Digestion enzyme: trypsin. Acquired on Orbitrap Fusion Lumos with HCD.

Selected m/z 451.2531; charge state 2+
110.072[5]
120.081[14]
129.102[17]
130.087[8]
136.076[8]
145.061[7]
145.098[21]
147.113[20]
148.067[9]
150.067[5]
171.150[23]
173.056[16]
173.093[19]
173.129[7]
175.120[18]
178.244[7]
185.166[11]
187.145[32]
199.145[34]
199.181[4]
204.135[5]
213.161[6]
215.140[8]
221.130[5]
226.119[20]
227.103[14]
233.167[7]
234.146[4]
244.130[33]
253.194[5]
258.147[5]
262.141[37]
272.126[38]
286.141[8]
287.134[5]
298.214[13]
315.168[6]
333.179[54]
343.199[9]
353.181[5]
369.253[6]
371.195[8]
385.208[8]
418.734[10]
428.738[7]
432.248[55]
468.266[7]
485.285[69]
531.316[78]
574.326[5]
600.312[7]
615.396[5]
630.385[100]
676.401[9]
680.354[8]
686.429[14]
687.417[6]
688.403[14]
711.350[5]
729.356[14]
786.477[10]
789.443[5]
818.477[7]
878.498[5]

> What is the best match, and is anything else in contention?
* N[Deamidated]GVVVVADK 99%

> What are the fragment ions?
129.102,y1-H2O+
130.087,y1-NH3+
145.061,a2+
147.113,y1+
171.150,int. VV-CO
173.056,b2+
199.145,int. VV
244.130,a3+
262.141,y2+
272.126,b3+
286.141,int. VAD
298.214,int. VVV
315.168,y3-H2O+
333.179,y3+
343.199,a4+
353.181,b4-H2O+
369.253,int. VVVA
371.195,b4+
385.208,int. VVAD
432.248,y4+
531.316,y5+
630.385,y6+
786.477,y8+

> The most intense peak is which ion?
Assignment for m/z 630.385: y6+, i.e. the last 6 residues (VVVADK), charge 1+.

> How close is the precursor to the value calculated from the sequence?
The theoretical value, m/z 451.2531, yields a relative error of 0.0 ppm.